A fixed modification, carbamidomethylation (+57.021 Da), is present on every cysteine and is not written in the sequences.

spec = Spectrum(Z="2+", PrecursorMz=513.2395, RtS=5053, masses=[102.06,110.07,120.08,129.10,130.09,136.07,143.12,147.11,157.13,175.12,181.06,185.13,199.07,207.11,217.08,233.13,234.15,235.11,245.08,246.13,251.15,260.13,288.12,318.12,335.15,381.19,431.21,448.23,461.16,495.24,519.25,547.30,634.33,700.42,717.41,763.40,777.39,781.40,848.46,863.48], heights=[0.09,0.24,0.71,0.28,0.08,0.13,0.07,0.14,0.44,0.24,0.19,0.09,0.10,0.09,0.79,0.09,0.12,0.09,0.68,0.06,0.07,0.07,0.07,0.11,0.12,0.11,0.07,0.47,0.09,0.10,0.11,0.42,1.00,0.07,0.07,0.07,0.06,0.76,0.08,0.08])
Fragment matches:
y1 175.12
y2 335.15
y3 448.23
y4 547.30
y5 634.33
y6 781.40
b2 245.08
y2-NH3 318.12
y3-NH3 431.21
y6-H2O 763.40
b4-H2O 461.16
a2 217.08
internal FS-CO 207.11
internal FS 235.11
Imm-E 102.06
Imm-F 120.08
Leading candidate: DEFSVLCR - high
Modifications: only the fixed ones | Elemental formula: C43H68N12O15S | Theoretical neutral mass: 1024.4648 Da | Mass error: -0.3 ppm | Bonds covered: 6 of 7 | Observed mass: 1024.464 Da | Residues the ladder does not order: D1-E2

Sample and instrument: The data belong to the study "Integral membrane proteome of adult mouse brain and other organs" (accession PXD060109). The biological material was derived from Mus musculus. The sample: genotype: wild type; material: skeletal muscle; extract: integral membrane fraction (carbonate-extracted); time: adult. Peptides were produced with trypsin as the protease.